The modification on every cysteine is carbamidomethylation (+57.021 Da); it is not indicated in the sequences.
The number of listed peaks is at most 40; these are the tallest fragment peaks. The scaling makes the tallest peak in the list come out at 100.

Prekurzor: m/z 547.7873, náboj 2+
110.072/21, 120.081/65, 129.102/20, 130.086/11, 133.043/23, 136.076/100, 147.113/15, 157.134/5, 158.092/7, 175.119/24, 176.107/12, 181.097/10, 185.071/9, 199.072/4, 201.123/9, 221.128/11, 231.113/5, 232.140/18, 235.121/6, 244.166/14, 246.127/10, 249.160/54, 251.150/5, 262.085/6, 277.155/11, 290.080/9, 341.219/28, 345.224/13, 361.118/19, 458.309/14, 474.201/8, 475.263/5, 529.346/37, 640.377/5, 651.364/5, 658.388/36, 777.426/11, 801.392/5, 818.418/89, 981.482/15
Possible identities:
#1 LYCEALIGR, very high, 99%
Modified residues: only the fixed ones
Molecular formula: C48H79N13O14S
Calculated monoisotopic mass: 1093.5590 Da
Error: +0.9 ppm
Intensity explained: 64%
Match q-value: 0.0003
Precursor neutral mass: 1093.560 Da
Order not shown by the fragments: none
Fragment annotation: y1 175.119; y2 232.140; y3 345.224; y4 458.309; y5 529.346; y6 658.388; y7 818.418; y8 981.482; b2 277.155; y1-NH3 158.092; y6-H2O 640.377; y7-NH3 801.392; a2 249.160; CE-CO internal 262.085; CE internal 290.080; CEA internal 361.118; CEAL internal 474.201; C(cam) immonium 133.043; Y immonium 136.076

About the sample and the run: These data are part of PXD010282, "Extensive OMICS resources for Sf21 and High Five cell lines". Species listed for the study: Spodoptera frugiperda and Trichoplusia ni. The protease used was trypsin. Note that fragments of known charge are reported as if singly charged.